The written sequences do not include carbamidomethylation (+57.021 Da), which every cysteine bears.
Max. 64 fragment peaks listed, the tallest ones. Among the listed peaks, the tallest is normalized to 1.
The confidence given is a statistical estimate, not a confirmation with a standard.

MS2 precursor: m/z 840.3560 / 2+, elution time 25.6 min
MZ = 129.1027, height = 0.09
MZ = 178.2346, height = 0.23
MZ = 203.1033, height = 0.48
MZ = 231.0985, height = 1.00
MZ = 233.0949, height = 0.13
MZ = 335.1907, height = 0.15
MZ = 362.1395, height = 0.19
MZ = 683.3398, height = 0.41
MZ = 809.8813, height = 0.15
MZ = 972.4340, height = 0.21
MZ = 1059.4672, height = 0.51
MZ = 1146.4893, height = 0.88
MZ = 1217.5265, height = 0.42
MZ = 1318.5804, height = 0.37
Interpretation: TEMTASSSSDYGQTSK
Assignment confidence: confident, 99%
Chemical formula: C66H106N18O31S
Intensity explained: 93%
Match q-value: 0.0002
Order not shown by the fragments: T1-E2, S8-D10, Y11-Q13, T14-K16
Annotated peaks: 231.10 is b2; 1146.49 is y11; 1059.47 is y10; 203.10 is a2; 1217.53 is y12; 683.34 is y6; 1318.58 is y13; 972.43 is y9; 362.14 is b3; 335.19 is y3; 233.09 is internal-MT; 129.10 is y1-H2O

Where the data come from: Sample species: Mus musculus. Experimental condition: material: hematopoietic stem cells. The digesting enzyme was trypsin. Tandem mass spectra were obtained on Orbitrap Fusion Lumos.